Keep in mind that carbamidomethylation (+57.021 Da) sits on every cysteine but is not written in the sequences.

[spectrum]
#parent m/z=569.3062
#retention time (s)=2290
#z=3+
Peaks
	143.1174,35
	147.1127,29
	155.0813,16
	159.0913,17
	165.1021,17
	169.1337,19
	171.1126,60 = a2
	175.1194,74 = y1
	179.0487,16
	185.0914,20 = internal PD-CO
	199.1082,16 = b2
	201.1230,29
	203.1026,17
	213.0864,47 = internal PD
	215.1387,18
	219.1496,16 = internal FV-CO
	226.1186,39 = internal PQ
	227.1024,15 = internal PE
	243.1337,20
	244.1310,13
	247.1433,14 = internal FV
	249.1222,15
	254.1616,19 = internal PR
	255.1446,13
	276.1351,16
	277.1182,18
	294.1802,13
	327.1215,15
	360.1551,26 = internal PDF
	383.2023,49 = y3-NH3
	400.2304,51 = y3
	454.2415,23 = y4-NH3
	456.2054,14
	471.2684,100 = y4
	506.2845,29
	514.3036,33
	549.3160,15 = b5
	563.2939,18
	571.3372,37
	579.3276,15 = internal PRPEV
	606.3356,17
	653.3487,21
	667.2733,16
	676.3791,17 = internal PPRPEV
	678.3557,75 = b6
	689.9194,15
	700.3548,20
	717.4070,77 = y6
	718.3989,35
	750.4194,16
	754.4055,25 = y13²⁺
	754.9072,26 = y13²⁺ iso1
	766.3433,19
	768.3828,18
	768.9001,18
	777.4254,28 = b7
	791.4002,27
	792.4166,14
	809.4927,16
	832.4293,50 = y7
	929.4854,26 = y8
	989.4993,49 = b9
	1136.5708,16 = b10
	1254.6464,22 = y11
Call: TPPRPEVPDFVAPQR
Assignment confidence: 0.99
Formula: C77H120N22O22 | Mass error: +1.2 ppm | Matched intensity: 59% | Bond coverage: 11 of 14 | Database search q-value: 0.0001 | Protein's organism: Madurella mycetomatis | Measured neutral mass: 1704.897 Da | Residues whose order the peaks leave open: T1-P2, P3-R4, P13-Q14

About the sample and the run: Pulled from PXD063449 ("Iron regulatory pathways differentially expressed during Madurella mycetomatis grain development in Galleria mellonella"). The specimen is from Madurella mycetomatis. Sample details: strain: MM55; material: mycelia; treatment: iron limitation; time: 7 days; medium: iron-deplete yeast nitrogen base with glucose and glutamine, pH 6.5; extract: SDS lysate, FASP tryptic digest. Cleavage enzyme: trypsin. Run on Q Exactive, fragmented with HCD.